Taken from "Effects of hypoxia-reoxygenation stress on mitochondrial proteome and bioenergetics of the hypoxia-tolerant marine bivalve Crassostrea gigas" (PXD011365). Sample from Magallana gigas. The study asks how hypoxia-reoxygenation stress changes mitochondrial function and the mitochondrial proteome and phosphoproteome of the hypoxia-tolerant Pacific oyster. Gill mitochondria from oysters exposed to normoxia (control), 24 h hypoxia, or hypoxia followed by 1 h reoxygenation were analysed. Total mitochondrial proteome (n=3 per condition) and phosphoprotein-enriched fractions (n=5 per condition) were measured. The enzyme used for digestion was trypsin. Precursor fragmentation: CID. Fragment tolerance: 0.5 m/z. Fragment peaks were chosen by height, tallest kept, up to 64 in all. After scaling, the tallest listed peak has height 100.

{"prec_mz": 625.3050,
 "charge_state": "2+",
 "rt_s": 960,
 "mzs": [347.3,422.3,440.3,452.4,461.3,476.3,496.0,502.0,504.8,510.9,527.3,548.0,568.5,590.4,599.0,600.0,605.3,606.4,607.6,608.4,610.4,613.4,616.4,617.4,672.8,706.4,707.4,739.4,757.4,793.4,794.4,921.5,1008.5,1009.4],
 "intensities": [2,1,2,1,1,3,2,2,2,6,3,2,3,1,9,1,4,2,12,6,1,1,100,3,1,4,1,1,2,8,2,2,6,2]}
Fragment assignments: 476.3 -> y4 | 605.3 -> y5 | 706.4 -> y6 | 793.4 -> y7 | 1008.5 -> y9 | 504.8 -> y9^2+ | 496.0 -> y9-H2O^2+ | 440.3 -> b4-NH3 | 527.3 -> b5-NH3 | 757.4 -> b7-NH3 | 616.4 -> precursor-H2O^2+ | 606.4 -> y5 13C | 707.4 -> y6 13C | 794.4 -> y7 13C | 1009.4 -> y9 13C
Proposed peptide: QLSQSTEETAR
Posterior probability: 99%
Chemical formula: C49H84N16O22
Monoisotopic mass: 1248.5946 Da
Matched intensity: 72%
Backbone bonds with an ion: 5 of 10
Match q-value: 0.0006
Observed mass: 1248.595 Da
Order not fixed by the main ion series: Q1-L2, S3-Q4, E8-R11